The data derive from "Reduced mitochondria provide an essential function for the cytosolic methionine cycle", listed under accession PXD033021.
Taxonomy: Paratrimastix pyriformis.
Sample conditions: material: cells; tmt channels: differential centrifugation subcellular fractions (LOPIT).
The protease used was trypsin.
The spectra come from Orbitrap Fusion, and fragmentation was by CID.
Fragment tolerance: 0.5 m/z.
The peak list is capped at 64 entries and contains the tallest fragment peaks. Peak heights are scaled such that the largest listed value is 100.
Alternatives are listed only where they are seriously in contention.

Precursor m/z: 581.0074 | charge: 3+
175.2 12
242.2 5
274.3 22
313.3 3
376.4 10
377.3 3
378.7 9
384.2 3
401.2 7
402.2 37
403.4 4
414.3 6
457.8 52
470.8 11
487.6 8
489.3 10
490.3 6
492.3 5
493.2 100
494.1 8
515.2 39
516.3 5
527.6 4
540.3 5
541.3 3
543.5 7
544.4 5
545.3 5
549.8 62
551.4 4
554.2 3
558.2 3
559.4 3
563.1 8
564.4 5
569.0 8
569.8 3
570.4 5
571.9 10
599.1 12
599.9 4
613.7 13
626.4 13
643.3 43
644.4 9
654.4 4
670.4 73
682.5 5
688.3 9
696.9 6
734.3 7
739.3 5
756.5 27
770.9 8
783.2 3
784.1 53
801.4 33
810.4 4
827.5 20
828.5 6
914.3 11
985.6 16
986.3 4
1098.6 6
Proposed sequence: (tmt)-EEEALLALQLQVR [secure, 99%]
Molecular formula: C74[13C]4H134N19[15N]O24
Calculated monoisotopic mass: 1739.9984 Da
Bond coverage: 10 of 12
Protein: Ankyrin repeat protein (PAPYR_10338, A0ABQ8U654)
Neutral mass: 1740.000 Da
Order not fixed by the main ion series: E1-E3
Annotation:
175.2 12 y1
242.2 5 none
274.3 22 y2
313.3 3 none
376.4 10 none
377.3 3 none
378.7 9 y6^2+
384.2 3 none
401.2 7 none
402.2 37 y3
403.4 4 none
414.3 6 y7^2+
457.8 52 b6^2+
470.8 11 y8^2+
487.6 8 none
489.3 10 none
490.3 6 none
492.3 5 none
493.2 100 b7^2+
494.1 8 none
515.2 39 y4
516.3 5 y4 13C
527.6 4 y9^2+
540.3 5 none
541.3 3 none
543.5 7 none
544.4 5 none
545.3 5 none
549.8 62 b8^2+
551.4 4 none
554.2 3 none
558.2 3 none
559.4 3 none
563.1 8 y10^2+
564.4 5 none
569.0 8 none
569.8 3 none
570.4 5 none
571.9 10 none
599.1 12 none
599.9 4 none
613.7 13 b9^2+
626.4 13 y5-NH3
643.3 43 y5
644.4 9 y5 13C
654.4 4 none
670.4 73 b10^2+
682.5 5 none
688.3 9 b4
696.9 6 none
734.3 7 none
739.3 5 none
756.5 27 y6
770.9 8 none
783.2 3 none
784.1 53 b12^2+
801.4 33 b5
810.4 4 none
827.5 20 y7
828.5 6 y7 13C
914.3 11 b6
985.6 16 b7
986.3 4 none
1098.6 6 b8